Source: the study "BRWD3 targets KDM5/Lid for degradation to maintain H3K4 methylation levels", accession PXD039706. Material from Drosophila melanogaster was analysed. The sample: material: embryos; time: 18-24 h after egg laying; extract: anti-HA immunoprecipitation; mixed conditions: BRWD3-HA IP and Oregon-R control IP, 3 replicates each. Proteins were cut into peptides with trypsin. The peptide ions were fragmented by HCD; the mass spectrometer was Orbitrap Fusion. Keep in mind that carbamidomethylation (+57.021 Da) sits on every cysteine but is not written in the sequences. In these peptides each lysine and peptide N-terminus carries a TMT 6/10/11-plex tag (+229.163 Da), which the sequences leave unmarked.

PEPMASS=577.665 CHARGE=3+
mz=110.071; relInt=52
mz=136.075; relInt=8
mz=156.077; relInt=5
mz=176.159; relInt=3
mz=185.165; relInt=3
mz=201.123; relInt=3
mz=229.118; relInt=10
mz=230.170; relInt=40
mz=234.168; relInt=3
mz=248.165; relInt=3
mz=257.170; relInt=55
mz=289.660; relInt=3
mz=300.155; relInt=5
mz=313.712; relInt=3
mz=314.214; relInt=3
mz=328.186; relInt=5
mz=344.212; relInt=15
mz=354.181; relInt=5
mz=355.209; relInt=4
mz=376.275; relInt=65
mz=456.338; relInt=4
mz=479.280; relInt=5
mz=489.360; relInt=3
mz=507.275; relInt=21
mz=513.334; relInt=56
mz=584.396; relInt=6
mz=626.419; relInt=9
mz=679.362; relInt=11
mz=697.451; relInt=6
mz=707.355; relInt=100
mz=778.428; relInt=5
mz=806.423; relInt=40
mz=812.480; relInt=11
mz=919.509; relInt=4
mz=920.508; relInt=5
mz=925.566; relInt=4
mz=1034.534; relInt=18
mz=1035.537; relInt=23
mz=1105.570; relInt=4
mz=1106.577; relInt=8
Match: NYAEVIDALHK - 99%
Modified residues: only the fixed ones
Theoretical neutral mass: 1729.9769 Da
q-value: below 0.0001
Protein match: Spectrin beta chain (beta-Spec, Q00963)
Residues: 792-802
Species: Drosophila melanogaster
Measured neutral mass: 1729.973 Da
Residues the ladder does not order: A3-E4
Assigned peaks:
m/z 707.355: b4
m/z 376.275: y1
m/z 513.334: y2
m/z 257.170: y2++
m/z 110.071: Imm-H
m/z 806.423: b5
m/z 230.170: cleaved tag
m/z 1035.537: b7 isotope
m/z 507.275: b2
m/z 1034.534: b7
m/z 344.212: b1
m/z 812.480: y5
m/z 679.362: a4
m/z 229.118: int. EV
m/z 626.419: y3
m/z 136.075: Imm-Y
m/z 697.451: y4
m/z 328.186: int. VID
m/z 479.280: a2
m/z 778.428: a5
m/z 300.155: int. AEV
m/z 919.509: b6
m/z 1105.570: b8
m/z 925.566: y6
m/z 201.123: int. EV-CO
m/z 313.712: y3++